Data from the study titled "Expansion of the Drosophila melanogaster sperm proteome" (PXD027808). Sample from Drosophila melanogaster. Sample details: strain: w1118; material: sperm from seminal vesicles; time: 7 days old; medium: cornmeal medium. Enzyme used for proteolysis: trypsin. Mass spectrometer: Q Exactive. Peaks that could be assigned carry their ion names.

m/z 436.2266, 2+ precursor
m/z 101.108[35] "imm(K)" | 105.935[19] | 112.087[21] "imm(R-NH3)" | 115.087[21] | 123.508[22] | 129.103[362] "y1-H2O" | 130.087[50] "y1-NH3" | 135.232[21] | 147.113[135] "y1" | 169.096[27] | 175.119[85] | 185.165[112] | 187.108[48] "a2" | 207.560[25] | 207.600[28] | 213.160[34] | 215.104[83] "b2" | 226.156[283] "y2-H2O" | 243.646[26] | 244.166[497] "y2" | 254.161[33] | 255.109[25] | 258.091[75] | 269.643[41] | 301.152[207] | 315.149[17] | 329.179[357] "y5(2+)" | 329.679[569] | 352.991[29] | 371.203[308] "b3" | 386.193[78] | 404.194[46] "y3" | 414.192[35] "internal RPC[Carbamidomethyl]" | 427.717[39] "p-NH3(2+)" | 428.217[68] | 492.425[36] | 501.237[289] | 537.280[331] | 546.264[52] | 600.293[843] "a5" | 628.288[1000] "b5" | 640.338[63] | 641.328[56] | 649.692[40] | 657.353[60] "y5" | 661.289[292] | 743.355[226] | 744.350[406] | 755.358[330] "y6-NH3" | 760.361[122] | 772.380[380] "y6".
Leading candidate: VDRPC[Carbamidomethyl]PK (confident, 99%)
Molecular formula: C36H62N12O11S | Matched intensity: 59% | Cleavages seen: 6 of 6 | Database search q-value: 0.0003 | Protein match: MIP05510p (CG12973, Q9VP43) | Protein positions: 129-135 | Protein's organism: Drosophila melanogaster | Measured neutral mass: 870.439 Da